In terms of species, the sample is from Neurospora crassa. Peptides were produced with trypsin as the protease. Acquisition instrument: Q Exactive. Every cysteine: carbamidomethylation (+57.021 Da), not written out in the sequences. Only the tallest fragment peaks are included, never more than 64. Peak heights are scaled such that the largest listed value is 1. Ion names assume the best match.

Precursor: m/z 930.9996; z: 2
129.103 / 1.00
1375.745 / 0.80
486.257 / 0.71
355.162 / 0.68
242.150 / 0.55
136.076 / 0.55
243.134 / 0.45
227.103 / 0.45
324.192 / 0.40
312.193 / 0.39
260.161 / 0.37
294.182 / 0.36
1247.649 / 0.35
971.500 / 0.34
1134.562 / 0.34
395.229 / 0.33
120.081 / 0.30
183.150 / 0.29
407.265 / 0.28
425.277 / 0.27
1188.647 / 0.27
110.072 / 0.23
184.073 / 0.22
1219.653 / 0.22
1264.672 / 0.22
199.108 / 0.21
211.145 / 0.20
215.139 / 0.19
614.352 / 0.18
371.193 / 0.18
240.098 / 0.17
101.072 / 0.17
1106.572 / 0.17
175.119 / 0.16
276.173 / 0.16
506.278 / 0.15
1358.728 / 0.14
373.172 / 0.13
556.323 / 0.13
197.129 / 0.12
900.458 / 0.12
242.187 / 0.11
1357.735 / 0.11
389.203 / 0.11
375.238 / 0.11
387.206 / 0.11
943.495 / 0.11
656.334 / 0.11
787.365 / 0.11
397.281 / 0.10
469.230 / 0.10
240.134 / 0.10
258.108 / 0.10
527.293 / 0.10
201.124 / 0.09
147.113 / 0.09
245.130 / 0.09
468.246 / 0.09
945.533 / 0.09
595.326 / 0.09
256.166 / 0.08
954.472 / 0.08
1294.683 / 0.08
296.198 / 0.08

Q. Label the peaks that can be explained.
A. 101.072 (a1); 136.076 (imm(Y)); 242.150 (y2-H2O); 243.134 (y2-NH3); 260.161 (y2); 355.162 (int(PEQ)); 371.193 (y3-H2O); 389.203 (y3); 468.246 (y4-H2O); 469.230 (y4-NH3); 486.257 (y4); 527.293 (b4); 614.352 (y5); 656.334 (b5); 900.458 (b7); 954.472 (b8-NH3); 971.500 (b8); 1106.572 (a9); 1134.562 (b9); 1188.647 (y10-NH3); 1219.653 (a10); 1247.649 (b10); 1357.735 (b11-H2O); 1358.728 (b11-NH3); 1375.745 (b11)

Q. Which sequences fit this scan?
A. QRIEEMLAYLKPEQL
ID confidence: near certain
Alternative assignments: none found

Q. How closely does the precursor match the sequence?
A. The m/z calculates to 930.9980, so the error is +1.7 ppm.